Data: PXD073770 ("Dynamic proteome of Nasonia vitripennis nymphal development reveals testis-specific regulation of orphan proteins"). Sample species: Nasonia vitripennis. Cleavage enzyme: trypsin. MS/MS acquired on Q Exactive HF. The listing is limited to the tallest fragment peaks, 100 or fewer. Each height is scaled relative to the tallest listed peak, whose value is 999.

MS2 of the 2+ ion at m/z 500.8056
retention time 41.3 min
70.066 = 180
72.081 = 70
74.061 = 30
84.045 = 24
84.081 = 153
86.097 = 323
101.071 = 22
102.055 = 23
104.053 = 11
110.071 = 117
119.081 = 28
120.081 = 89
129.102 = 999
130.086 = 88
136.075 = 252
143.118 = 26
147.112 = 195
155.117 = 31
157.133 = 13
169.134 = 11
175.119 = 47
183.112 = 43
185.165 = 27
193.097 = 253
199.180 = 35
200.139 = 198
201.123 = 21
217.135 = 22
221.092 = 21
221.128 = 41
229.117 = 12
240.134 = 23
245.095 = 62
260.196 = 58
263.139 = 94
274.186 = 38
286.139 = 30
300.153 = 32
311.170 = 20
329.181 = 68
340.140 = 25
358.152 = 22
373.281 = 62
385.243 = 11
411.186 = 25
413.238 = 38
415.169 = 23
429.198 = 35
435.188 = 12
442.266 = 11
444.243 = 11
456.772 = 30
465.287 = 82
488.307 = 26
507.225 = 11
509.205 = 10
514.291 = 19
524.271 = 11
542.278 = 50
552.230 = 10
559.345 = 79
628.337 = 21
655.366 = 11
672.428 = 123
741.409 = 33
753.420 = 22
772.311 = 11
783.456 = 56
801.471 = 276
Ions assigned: 147.112 y1 +K; 260.196 y2 +I; 373.281 y3 +L; 488.307 y4 +D; 559.345 y5 +A; 672.428 y6 +L; 801.471 y7 +E; 465.287 y8++ +K; 200.139 b2 +AK; 329.181 b3 +E; 442.266 b4 +L; 741.409 b7 +ADL; 129.102 y1-H2O; 130.086 y1-NH3; 783.456 y7-H2O; 456.772 y8-NH3++; 183.112 b2-NH3; 311.170 b3-H2O; 300.153 internal LAD; 413.238 internal LADL; 429.198 internal ELAD; 84.045 imm E-H2O; 84.081 imm K-NH3; 86.097 imm L/I; 102.055 imm E
Likeliest peptide: AKELADLIK
Assignment confidence: 99%
Mods: none; Elemental formula: C45H81N11O14; Intensity explained: 62%; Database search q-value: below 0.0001; Source protein: PCI domain-containing protein (A0A7M6UV03); Protein positions: 64-72